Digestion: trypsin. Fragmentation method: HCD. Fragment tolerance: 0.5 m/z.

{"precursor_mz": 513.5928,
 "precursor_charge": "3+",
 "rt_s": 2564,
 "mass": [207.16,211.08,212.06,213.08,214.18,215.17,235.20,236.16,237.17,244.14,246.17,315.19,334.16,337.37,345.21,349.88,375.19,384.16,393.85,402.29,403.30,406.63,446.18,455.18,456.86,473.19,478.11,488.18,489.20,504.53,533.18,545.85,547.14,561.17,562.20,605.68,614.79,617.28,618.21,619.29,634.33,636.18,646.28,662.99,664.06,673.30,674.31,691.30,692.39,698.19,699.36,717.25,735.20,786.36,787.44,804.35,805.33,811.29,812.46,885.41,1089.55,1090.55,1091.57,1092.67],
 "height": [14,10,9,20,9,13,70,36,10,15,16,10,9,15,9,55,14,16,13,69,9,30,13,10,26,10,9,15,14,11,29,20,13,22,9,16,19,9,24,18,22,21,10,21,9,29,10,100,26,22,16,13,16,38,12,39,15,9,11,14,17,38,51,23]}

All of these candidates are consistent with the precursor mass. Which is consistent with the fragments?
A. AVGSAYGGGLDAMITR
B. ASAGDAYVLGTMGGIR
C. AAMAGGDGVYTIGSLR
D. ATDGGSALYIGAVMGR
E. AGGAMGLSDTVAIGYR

The answer is ASAGDAYVLGTMGGIR, option B.

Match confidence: almost certain
Fragment matches: 691.30 -> y(7) | 402.29 -> y(4) | 804.35 -> y(8) | 533.18 -> y(5) | 673.30 -> y(7)-H2O | 692.39 -> y(7) M+1 | 634.33 -> y(6) | 636.18 -> b(7) | 735.20 -> b(8) | 384.16 -> y(4)-H2O or b(5)-H2O | 805.33 -> y(8) M+1 | 717.25 -> b(8)-H2O | 473.19 -> b(6) | 455.18 -> b(6)-H2O | 403.30 -> y(4) M+1 | 617.28 -> y(6)-NH3 or b(14)-H2O++ | 345.21 -> y(3)